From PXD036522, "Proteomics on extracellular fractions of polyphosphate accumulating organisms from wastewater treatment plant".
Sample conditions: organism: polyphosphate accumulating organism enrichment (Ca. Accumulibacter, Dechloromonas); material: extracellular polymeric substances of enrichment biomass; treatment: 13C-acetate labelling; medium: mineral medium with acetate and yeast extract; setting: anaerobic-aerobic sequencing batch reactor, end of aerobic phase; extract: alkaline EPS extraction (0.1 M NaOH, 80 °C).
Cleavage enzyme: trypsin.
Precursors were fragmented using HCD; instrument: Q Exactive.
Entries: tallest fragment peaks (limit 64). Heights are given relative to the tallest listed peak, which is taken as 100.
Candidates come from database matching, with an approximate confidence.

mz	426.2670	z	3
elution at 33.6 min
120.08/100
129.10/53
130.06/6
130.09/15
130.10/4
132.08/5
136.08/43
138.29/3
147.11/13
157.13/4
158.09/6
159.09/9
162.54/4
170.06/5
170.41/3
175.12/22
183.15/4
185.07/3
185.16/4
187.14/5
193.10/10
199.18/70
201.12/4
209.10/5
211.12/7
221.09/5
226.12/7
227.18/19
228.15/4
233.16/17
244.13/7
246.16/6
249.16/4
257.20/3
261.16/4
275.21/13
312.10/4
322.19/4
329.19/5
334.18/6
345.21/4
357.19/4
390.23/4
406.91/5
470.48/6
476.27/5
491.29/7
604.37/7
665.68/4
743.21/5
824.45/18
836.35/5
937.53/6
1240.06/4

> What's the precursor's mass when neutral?
It is 1275.779 Da, since (m/z − 1.00728) × 3 gives that value.

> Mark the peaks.
y1 at 147.11 | y2 at 275.21 | y3 at 390.23 | y4 at 491.29 | y5 at 604.37 | y7 at 824.45 | y8 at 937.53 | b2 at 227.18 | y1-H2O at 129.10 | y1-NH3 at 130.09 | y2-H2O at 257.20 | a2 at 199.18 | LGY internal at 334.18 | imm(Y) at 136.08

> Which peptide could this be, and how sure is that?
LLLLGYLTDKK
P(correct): 0.99

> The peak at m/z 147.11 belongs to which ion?
m/z 147.11 is y1: the last residue (K), charge 1+.

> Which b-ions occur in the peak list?
b2.

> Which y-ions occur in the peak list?
y1, y2, y3, y4, y5, y7 and y8.

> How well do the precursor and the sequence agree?
From the calculated m/z, 426.2674, an error of -0.8 ppm follows.